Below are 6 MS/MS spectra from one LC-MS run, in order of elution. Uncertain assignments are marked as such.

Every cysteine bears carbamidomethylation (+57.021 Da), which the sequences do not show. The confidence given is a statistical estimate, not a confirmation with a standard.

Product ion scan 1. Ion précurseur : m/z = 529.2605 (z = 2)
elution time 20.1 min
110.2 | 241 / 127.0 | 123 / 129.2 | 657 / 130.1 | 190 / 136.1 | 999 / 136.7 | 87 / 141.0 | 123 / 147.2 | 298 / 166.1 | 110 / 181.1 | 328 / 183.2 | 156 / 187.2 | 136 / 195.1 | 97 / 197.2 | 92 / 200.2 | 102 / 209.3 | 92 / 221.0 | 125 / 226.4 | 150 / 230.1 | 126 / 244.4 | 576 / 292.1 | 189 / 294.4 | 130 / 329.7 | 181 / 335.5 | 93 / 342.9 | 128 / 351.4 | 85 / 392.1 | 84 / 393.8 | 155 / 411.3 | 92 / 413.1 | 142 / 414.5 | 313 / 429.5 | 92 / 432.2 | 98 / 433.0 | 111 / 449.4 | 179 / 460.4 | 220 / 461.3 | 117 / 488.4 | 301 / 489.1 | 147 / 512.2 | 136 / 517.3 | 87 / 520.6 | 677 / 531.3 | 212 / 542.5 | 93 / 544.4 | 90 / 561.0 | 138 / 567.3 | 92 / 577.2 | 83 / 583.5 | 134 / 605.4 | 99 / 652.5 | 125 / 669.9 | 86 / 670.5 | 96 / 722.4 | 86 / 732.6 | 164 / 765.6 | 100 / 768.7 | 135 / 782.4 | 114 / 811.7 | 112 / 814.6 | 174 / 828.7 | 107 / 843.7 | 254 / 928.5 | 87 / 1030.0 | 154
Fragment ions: nothing assigned
Plausible peptides: unidentified
Observed mass: 1056.506 Da

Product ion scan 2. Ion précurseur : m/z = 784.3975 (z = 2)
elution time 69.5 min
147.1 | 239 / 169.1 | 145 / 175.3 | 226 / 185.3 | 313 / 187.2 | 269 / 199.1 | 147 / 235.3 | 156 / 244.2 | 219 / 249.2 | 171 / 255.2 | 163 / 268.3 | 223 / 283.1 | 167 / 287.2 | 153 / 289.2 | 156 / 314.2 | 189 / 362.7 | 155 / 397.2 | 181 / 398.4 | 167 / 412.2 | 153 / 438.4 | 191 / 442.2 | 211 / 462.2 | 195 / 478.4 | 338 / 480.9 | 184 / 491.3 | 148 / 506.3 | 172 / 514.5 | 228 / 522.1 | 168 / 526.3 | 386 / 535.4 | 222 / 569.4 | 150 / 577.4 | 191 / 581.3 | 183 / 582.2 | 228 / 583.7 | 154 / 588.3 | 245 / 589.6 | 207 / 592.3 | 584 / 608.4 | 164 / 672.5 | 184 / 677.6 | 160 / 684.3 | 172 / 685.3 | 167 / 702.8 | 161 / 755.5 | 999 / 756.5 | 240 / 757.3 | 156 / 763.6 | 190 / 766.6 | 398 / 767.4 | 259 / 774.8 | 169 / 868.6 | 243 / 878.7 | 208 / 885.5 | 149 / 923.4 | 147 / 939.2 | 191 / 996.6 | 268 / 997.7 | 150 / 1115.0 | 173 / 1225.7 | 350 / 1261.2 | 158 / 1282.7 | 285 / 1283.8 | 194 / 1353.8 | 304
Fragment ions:
y1 +R: 175.3
y4 +FGV: 478.4
y5 +G: 535.4
y6 +G: 592.3
y7 +Y: 755.5
y8 +I: 868.6
y9 +Q: 996.6
y11 +ND: 1225.7
y12 +G: 1282.7
y13 +A: 1353.8
y13^2: 677.6
b3-18: 268.3
a2: 187.2
y7+i: 756.5
y9+i: 997.7
y12+i: 1283.8
Plausible peptides:
1. ITAGNDQIYGGFGVR | 0.98
Molecular formula: C69H106N20O22; Cleavages seen: 10 of 14; Observed mass: 1566.780 Da; Order not shown by the fragments: I1-T2, N5-D6, F12-V14

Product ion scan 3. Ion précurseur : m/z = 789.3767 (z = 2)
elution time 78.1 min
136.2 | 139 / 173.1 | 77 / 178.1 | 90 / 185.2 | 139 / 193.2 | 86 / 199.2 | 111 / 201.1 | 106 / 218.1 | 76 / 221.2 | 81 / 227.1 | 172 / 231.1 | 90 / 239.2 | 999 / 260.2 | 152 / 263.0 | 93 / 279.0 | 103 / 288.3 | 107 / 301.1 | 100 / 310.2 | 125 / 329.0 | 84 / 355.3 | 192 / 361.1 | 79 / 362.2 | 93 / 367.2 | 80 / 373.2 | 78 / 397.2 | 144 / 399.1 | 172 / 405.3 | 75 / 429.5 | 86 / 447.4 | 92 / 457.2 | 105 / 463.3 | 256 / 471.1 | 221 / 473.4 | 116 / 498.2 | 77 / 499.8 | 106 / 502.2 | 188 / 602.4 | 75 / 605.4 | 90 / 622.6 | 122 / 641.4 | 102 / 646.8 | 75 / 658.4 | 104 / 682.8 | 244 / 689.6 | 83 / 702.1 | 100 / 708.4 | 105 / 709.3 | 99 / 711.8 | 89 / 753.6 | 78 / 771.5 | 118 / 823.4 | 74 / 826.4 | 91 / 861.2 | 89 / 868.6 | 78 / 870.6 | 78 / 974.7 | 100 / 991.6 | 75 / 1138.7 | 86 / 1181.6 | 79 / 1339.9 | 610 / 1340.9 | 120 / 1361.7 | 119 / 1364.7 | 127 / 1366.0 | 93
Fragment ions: nothing assigned
Plausible peptides: none found
Observed mass: 1576.739 Da

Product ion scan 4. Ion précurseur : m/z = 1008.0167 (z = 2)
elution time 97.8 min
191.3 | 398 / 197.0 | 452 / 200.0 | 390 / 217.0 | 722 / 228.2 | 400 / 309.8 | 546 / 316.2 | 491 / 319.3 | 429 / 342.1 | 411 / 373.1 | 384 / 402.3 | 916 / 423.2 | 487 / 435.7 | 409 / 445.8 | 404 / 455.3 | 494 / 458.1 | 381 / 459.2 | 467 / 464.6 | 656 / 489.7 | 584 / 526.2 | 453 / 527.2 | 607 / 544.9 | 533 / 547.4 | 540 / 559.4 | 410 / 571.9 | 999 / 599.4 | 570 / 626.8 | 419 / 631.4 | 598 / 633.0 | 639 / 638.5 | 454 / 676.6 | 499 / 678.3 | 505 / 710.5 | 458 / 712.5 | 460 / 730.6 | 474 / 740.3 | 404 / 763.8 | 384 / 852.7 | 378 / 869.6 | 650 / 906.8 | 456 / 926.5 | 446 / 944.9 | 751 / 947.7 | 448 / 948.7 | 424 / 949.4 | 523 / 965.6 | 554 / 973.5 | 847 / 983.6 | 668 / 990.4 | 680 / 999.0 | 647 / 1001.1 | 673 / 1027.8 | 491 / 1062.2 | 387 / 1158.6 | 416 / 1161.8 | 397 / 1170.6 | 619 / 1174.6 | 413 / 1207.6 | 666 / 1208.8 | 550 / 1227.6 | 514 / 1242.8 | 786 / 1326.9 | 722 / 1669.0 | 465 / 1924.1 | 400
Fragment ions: nothing assigned
Plausible peptides: no confident match
Observed mass: 2014.019 Da

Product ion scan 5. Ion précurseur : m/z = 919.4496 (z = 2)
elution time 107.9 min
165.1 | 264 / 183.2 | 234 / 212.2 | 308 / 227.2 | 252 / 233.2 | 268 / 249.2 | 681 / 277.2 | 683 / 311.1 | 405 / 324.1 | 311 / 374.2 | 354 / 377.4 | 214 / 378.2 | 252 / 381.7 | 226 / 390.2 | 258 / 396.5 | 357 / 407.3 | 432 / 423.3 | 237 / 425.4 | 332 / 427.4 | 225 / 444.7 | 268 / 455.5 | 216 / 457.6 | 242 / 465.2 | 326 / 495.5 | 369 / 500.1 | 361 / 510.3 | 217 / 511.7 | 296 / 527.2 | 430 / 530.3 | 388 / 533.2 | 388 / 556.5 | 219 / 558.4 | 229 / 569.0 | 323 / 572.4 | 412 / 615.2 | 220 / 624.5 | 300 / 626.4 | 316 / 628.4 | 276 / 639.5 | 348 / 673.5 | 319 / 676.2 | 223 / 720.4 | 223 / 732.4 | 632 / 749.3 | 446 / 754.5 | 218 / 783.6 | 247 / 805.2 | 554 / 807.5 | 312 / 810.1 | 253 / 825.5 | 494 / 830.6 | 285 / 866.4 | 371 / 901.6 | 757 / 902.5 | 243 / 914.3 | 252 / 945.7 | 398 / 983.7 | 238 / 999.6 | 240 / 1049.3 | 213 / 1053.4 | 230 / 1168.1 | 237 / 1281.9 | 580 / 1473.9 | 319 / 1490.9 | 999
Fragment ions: nothing assigned
Plausible peptides: no reliable match
Observed mass: 1836.885 Da

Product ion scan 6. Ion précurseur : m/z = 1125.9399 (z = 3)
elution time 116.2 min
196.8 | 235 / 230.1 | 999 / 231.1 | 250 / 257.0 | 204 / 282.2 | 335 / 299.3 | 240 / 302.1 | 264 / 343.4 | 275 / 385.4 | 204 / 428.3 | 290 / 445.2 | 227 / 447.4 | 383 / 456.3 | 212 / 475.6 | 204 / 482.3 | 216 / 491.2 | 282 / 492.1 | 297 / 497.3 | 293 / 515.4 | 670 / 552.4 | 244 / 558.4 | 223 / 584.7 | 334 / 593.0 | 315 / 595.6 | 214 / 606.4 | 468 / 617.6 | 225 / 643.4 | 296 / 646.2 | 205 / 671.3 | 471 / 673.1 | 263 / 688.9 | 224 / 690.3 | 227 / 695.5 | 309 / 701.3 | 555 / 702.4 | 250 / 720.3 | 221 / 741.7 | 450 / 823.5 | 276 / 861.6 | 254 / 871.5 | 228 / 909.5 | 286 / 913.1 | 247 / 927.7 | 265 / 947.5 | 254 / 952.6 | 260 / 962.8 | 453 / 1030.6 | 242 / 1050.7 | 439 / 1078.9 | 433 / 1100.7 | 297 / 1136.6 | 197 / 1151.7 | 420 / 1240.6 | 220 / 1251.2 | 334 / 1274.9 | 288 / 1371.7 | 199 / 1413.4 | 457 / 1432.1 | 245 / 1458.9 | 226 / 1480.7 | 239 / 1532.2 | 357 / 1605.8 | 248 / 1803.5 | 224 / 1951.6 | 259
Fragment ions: nothing assigned
Plausible peptides: unassigned
Observed mass: 3374.798 Da

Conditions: Protease for the digest: trypsin. Ion dissociation was performed by HCD. Fragment m/z values are accurate only to about 0.5.